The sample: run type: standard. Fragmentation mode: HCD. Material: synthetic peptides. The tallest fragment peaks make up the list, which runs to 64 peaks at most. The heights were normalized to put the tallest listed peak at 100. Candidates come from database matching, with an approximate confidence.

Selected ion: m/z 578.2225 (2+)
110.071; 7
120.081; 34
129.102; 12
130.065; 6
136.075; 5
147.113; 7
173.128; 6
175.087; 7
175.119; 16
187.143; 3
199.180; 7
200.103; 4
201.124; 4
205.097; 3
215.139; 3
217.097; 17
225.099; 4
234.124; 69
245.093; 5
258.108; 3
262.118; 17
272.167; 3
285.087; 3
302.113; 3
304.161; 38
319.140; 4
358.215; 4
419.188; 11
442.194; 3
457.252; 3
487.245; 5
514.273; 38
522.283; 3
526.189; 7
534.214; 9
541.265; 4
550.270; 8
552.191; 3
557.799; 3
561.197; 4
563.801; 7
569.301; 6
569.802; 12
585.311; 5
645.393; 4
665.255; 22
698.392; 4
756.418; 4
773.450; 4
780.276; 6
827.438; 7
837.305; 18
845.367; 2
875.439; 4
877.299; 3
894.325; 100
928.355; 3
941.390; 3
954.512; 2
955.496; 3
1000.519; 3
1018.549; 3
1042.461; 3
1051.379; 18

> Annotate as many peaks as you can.
175.119 [y1 +R] | 304.161 [y2 +E] | 419.188 [y3 +D] | 534.214 [y4 +D] | 665.255 [y5 +M] | 780.276 [y6 +D] | 837.305 [y7 +G] | 894.325 [y8 +G] | 262.118 [b2 +NF] | 319.140 [b3 +G] | 877.299 [y8-NH3] | 245.093 [b2-NH3] | 302.113 [b3-NH3] | 234.124 [a2] | 205.097 [int(FG)] | 120.081 [imm F]

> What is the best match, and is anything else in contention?
NFGGDMDDER
Assignment confidence: 0.99

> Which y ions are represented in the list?
y1, y2, y3, y4, y5, y6, y7 and y8.

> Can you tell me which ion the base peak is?
It is y8 at m/z 894.325: the last 8 residues (GGDMDDER), charge 1+.

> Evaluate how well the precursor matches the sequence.
Using the theoretical m/z of 578.2222, one obtains an error of +0.5 ppm.

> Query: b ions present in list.
b2 and b3.